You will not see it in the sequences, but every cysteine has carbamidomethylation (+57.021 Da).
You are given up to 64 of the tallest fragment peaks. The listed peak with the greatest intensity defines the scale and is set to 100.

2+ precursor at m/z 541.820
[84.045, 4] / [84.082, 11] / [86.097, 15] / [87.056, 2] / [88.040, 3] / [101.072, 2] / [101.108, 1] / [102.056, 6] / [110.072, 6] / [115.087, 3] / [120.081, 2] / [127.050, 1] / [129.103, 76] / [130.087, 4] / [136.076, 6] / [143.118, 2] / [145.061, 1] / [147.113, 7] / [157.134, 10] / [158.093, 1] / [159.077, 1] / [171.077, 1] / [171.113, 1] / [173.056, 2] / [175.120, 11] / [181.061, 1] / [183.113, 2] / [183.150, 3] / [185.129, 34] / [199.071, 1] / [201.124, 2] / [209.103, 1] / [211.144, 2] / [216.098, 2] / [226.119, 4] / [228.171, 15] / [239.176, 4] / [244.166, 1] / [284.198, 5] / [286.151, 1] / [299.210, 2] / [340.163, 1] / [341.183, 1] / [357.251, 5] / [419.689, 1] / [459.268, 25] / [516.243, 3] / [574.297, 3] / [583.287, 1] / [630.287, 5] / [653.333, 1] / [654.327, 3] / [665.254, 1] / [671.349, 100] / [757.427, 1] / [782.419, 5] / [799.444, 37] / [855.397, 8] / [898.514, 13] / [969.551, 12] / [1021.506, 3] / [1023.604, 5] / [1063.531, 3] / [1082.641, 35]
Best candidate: IAVKPDGVQR
Conf.: near certain, 99%
Intensity explained: 67% | Bond coverage: 7 of 9 | Protein: Nucleoside diphosphate kinase (SMACR_04392, A0A8S8ZKY4) | Protein positions: 135-144 | Protein's organism: Sordaria macrospora | Peptide ends: one end was not made by the enzyme
Ion assignments: 671.349 (y6), 799.444 (y7), 1082.641 (parent), 185.129 (b2), 459.268 (y4), 228.171 (int VK), 86.097 (immonium L/I), 898.514 (y8), 969.551 (y9), 175.120 (y1), 84.082 (immonium K-NH3), 157.134 (a2), 284.198 (b3), 782.419 (y7-NH3), 84.045 (immonium Q-NH3), 88.040 (immonium D), 574.297 (y5), 654.327 (y6-NH3), 173.056 (int DG), 101.072 (immonium Q), 299.210 (int AVK), 143.118 (int AV-CO), 171.113 (int AV), 145.061 (int DG-CO), 158.093 (y1-NH3), 653.333 (y6-H2O), 286.151 (y2-NH3), 341.183 (int KPD), 101.108 (immonium K)

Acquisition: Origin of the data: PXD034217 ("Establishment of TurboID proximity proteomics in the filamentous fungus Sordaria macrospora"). Source species: Sordaria macrospora. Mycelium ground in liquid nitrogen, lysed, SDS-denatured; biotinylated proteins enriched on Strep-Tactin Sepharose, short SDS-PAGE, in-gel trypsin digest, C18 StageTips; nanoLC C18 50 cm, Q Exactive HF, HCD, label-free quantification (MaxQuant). The protease used was trypsin. MS/MS acquired on Q Exactive HF. Multiply charged fragments may be listed at their singly charged m/z, since the data were charge-deconvoluted.